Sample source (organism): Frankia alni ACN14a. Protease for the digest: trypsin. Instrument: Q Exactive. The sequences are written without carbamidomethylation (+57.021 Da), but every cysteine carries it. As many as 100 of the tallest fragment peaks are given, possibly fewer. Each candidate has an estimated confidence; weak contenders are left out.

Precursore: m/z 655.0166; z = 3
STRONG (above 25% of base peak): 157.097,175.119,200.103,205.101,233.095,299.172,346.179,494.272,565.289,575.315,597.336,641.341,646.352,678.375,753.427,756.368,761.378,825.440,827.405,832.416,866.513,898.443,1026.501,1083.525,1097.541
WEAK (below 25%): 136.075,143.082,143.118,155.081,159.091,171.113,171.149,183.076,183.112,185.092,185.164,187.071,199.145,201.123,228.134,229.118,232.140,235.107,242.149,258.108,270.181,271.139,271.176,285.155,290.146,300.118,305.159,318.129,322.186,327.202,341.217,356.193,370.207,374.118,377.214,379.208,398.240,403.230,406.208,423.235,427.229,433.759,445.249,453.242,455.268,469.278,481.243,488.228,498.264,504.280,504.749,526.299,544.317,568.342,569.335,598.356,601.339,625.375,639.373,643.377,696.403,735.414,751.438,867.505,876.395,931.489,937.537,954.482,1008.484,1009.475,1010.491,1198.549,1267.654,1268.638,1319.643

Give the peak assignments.
175.119  y1
322.186  y2
423.235  y3
494.272  y4
641.341  y5
756.368  y6
827.405  y7
898.443  y8
1026.501  y9
1097.541  y10
1267.654  y12
143.082  b2
200.103  b3
299.172  b4
427.229  b5
498.264  b6
597.336  b7
696.403  b8
753.427  b9
866.513  b10
305.159  y2-NH3
406.208  y3-NH3
1008.484  y9-H2O
1009.475  y9-NH3
504.749  y9-H2O²⁺
481.243  b6-NH3
735.414  b9-H2O
271.176  a4
143.118  int AV-CO
157.097  int GV
171.113  int AV
171.149  int VV-CO
187.071  int AD
199.145  int VV
228.134  int VQ
242.149  int GIA
258.108  int AAD
270.181  int AVV
271.139  int AQA
285.155  int GVQ
327.202  int AVVG
341.217  int VGIA
356.193  int AGVQ
370.207  int GIAQ
398.240  int VQAV

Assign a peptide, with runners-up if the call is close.
1. AAGVQAVVGIAQAADFATFR	99%